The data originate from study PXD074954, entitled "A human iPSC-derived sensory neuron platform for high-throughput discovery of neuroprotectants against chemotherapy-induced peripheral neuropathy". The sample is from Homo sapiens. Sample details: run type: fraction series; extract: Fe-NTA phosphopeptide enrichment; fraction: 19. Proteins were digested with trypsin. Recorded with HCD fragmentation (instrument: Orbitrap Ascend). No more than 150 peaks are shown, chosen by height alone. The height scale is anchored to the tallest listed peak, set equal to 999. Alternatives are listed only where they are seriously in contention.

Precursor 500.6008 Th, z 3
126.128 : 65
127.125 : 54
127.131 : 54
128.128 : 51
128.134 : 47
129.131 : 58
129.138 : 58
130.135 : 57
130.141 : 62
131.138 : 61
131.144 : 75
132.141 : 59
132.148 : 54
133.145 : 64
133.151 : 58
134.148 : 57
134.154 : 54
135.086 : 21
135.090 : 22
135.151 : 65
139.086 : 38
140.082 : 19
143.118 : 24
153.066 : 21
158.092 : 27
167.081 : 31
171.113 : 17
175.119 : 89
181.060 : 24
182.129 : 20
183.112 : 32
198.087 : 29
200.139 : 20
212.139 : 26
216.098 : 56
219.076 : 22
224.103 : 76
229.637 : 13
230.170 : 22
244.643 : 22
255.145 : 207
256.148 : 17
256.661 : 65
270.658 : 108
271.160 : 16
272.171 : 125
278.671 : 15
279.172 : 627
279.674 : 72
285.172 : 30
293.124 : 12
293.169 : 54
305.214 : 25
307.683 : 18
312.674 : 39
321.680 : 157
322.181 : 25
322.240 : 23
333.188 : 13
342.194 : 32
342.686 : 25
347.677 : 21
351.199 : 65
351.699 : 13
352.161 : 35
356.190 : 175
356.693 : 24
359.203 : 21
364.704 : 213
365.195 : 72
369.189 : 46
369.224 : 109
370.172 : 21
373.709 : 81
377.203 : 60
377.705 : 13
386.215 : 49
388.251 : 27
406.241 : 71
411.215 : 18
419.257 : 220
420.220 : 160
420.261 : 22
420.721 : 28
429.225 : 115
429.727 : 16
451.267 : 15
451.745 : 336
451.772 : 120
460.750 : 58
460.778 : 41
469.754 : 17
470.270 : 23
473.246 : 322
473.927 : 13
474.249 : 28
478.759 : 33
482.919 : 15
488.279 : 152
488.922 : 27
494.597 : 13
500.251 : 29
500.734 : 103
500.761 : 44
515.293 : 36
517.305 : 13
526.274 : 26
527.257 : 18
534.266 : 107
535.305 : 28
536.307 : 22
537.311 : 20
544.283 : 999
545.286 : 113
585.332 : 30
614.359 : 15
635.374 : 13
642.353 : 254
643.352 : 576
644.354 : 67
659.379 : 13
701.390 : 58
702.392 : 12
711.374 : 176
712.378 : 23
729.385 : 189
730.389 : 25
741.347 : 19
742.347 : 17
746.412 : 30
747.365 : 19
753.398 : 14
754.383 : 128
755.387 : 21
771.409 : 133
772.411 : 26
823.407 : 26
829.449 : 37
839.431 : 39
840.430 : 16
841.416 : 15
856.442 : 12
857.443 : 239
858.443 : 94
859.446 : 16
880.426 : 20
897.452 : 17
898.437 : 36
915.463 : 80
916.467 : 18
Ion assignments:
y(1): 175.12
y(2): 272.17
y(3): 386.22
y(4): 473.25
y(5): 544.28
y(6): 643.35
y(7): 771.41
y(9): 915.46
b(1): 419.26
b(2): 488.28
b(3): 585.33
b(4): 642.35
b(5): 729.39
b(6): 857.44
y(1)-NH3: 158.09
y(2)-NH3: 255.15
y(3)-NH3: 369.19
y(5)-H2O: 526.27
y(5)-NH3: 527.26
y(7)-H2O: 753.40
y(7)-NH3: 754.38
y(7)-H2O^2+: 377.20
y(8)-NH3: 841.42
y(9)-H2O: 897.45
y(9)-NH3: 898.44
b(2)-H2O: 470.27
b(5)-H2O: 711.37
b(6)-H2O: 839.43
a(4): 614.36
a(5): 701.39
a(6): 829.45
precursor-H2O^3+: 494.60
internal S[Dehydrated]P-CO: 139.09
internal VA-CO: 143.12
internal S[Dehydrated]P: 167.08
internal VA: 171.11
internal SQ-H2O: 198.09
internal SQ: 216.10
internal S[Dehydrated]PG: 224.10
internal PGSQ: 370.17
tag ion: 305.21
reporter ion: 126.13
reporter ion: 127.13
reporter ion: 127.13
reporter ion: 128.13
reporter ion: 128.13
reporter ion: 129.13
reporter ion: 129.14
reporter ion: 130.14
reporter ion: 130.14
reporter ion: 131.14
reporter ion: 131.14
reporter ion: 132.14
reporter ion: 132.15
reporter ion: 133.15
reporter ion: 133.15
reporter ion: 134.15
reporter ion: 134.15
reporter ion: 135.15
y(2)-NH3 isotope: 256.15
y(7)-H2O^2+ isotope: 377.71
b(1) isotope: 420.26
y(4) isotope: 474.25
y(5) isotope: 545.29
y(6) isotope: 644.35
a(5) isotope: 702.39
b(5)-H2O isotope: 712.38
b(5) isotope: 730.39
y(7)-NH3 isotope: 755.39
y(7) isotope: 772.41
b(6)-H2O isotope: 840.43
b(6) isotope: 858.44
b(6) 2nd isotope: 859.45
y(9) isotope: 916.47
Peptide candidates:
1. [TMTpro]-NS[Dehydrated]PGSQVASNPR: highly likely
Modifications: a TMTpro tag on the N-terminus and dehydration on S2; Chemical formula: C56[13C]7H103N19[15N]2O21; Precursor error: -0.5 ppm; Cleavages seen: 11 of 11; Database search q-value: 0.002; Source protein: 5'-3' exoribonuclease 2 (XRN2, Q9H0D6); Protein positions: 447-458; Order not fixed by the main ion series: none